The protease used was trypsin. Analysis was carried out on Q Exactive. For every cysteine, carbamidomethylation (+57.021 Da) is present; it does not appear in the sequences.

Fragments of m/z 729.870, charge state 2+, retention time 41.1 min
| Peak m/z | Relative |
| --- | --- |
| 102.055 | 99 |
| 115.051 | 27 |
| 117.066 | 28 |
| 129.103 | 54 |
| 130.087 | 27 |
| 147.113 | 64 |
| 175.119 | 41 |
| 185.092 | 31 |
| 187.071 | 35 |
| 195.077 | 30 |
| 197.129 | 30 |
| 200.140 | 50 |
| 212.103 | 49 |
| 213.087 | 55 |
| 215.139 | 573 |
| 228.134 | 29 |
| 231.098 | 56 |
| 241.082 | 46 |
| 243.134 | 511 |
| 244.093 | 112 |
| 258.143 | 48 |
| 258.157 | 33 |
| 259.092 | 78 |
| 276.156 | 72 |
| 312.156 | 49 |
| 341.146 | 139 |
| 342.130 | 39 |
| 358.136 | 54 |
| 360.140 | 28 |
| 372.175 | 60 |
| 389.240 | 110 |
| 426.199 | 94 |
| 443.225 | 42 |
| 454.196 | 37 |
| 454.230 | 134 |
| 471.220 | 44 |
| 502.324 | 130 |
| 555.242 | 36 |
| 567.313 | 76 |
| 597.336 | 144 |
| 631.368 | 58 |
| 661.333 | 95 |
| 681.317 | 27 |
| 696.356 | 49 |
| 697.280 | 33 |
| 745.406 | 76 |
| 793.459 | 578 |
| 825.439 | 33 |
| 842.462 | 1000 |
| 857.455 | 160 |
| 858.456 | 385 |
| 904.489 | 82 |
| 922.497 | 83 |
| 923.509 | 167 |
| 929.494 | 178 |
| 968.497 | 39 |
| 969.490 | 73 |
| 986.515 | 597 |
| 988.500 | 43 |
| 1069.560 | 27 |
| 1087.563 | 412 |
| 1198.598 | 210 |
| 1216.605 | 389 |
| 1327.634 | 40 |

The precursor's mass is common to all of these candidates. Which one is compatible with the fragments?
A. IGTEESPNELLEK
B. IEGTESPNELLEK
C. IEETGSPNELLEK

C, namely IEETGSPNELLEK. Matched b and y fragment ions: 8 for A, 10 for B and 13 for C.

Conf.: 0.99
Interpreted peaks: 842.462 y7, 986.515 y9, 215.139 a2, 243.134 b2, 1087.563 y10, 1216.605 y11, 1198.598 y11-H2O, 929.494 y8, 341.146 PNE internal, 454.230 PNEL internal, 502.324 y4, 244.093 NE internal, 389.240 y3, 102.055 imm(E), 259.092 EE internal, 567.313 PNELL internal, 745.406 y6, 969.490 y9-NH3, 276.156 y2, 147.113 y1, 372.175 b3, 631.368 y5, 231.098 ET internal, 213.087 ET-H2O internal, 129.103 y1-H2O, 212.103 PN internal, 696.356 PNELLE internal, 258.143 y2-H2O, 241.082 EE-H2O internal, 1327.634 y12-H2O, 968.497 y9-H2O, 342.130 EET-H2O internal, 825.439 y7-NH3, 185.092 SP internal, 360.140 EET internal, 130.087 y1-NH3, 1069.560 y10-H2O